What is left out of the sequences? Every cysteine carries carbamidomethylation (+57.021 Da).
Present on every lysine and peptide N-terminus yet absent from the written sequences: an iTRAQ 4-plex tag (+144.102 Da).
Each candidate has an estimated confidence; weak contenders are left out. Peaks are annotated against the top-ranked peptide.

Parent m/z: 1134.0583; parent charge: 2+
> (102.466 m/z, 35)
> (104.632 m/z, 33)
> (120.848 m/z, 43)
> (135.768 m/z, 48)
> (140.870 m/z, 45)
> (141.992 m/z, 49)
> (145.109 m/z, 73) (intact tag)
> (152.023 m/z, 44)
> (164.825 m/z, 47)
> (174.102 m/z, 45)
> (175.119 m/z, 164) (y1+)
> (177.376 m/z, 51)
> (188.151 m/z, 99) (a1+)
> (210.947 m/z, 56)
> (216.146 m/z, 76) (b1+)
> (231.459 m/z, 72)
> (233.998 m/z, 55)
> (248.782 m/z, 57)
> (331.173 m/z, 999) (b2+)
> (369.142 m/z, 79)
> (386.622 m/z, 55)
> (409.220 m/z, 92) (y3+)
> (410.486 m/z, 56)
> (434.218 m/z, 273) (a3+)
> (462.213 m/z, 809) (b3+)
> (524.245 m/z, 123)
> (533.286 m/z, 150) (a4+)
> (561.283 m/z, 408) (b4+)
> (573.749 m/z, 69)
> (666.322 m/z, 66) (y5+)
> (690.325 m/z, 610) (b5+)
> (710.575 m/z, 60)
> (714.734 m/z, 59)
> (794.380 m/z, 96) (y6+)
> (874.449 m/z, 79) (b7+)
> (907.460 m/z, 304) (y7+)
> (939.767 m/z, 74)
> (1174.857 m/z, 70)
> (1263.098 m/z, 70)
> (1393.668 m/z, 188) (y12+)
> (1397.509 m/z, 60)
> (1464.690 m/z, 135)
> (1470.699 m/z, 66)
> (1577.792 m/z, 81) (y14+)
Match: ADMVEIAGLNSDLQQEYAR (99%)
Chemical formula: C93[13C]3H155N26[15N]O34S
Precursor error: -0.0 ppm
Share of listed intensity explained: 73%
Backbone bonds with an ion: 11 of 18
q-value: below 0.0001
Source protein: Cilia- and flagella-associated protein 57 (Cfap57, Q9D180)
Species: Mus musculus
Order not fixed by the main ion series: I6-A7, G8-D12, Q15-E16, Y17-A18

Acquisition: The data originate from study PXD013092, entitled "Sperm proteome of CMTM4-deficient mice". The material is from Mus musculus. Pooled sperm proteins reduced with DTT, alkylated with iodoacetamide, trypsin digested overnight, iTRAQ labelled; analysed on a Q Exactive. Conditions of this sample: material: sperm; itraq mix: Cmtm4 knockout and wild type. The proteins had been digested by trypsin. Analysis was carried out on Q Exactive.